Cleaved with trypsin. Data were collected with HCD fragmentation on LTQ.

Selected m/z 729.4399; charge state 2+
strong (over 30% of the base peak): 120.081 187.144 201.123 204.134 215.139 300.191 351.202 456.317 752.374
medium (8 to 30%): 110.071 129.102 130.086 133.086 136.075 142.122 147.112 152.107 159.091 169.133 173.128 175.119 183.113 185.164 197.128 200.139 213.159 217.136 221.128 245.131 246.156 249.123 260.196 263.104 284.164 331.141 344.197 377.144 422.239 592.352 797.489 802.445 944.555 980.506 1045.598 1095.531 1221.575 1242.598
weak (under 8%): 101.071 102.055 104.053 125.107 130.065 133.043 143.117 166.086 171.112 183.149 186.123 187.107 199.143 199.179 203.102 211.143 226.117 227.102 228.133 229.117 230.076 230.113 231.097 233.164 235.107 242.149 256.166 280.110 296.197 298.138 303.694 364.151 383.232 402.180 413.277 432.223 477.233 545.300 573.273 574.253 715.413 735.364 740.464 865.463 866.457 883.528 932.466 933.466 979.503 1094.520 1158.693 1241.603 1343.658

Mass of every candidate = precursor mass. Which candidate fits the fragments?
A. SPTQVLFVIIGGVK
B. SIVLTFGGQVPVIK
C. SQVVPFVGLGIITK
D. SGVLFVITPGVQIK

Answer: B

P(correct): 99%
Matched peaks: {"101.071": "imm Q", "120.081": "imm F", "129.102": "y1-H2O", "130.086": "y1-NH3", "147.112": "y1", "173.128": "a2", "183.113": "b2-H2O", "201.123": "b2", "260.196": "y2", "296.197": "int. VPV", "300.191": "b3", "413.277": "b4", "456.317": "y4", "740.464": "y7", "797.489": "y8", "944.555": "y9", "1045.598": "y10", "1158.693": "y11"}